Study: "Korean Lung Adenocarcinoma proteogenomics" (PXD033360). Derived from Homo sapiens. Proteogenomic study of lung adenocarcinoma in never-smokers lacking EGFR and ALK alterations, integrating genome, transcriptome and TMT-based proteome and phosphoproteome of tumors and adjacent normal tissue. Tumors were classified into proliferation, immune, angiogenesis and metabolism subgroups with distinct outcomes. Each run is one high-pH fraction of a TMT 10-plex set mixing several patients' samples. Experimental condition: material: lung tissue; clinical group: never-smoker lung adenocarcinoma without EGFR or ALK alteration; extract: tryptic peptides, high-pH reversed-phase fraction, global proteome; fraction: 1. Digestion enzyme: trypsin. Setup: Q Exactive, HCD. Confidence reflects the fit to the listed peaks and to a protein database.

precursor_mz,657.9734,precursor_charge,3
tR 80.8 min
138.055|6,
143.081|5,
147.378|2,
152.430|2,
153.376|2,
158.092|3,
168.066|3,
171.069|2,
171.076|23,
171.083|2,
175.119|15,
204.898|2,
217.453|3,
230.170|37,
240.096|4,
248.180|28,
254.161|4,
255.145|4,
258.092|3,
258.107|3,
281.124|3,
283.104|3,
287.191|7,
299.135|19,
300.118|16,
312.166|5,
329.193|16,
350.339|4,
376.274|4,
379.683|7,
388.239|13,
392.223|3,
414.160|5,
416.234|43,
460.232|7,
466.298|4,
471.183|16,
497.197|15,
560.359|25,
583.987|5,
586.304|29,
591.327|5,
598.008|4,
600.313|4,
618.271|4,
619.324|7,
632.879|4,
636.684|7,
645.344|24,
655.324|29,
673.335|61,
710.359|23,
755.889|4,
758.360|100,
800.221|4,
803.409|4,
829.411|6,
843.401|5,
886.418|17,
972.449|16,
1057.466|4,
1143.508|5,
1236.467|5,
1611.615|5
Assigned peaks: {"y7": 758.360, "b5": 673.335, "b2": 416.234, "tag ion": 230.170, "b5-H2O": 655.324, "b4": 586.304, "a5": 645.344, "int(P(+15.99)G)": 171.076, "int(P(+15.99)GQ)": 299.135, "y9": 886.418, "int(EP(+15.99)G)": 300.118, "y3": 329.193, "b8": 972.449, "int(P(+15.99)GENG)": 471.183, "y1": 175.119, "a2": 388.239, "y7 2+": 379.683, "b1": 287.191, "y4": 460.232, "y3-NH3": 312.166, "int(P(+15.99)G-CO)": 143.081, "b10": 1143.508, "b7": 843.401, "int(P(+15.99)GEN)": 414.160, "y2-H2O": 254.161, "y2-NH3": 255.145, "int(P(+15.99)GS-H2O)": 240.096, "int(P(+15.99)GS)": 258.107, "y1-NH3": 158.092}
Top candidate: (+229.16)-GEP(+15.99)GSP(+15.99)GENGAP(+15.99)GQMGPR (prob. 0.70)
Neutral mass: 1970.898 Da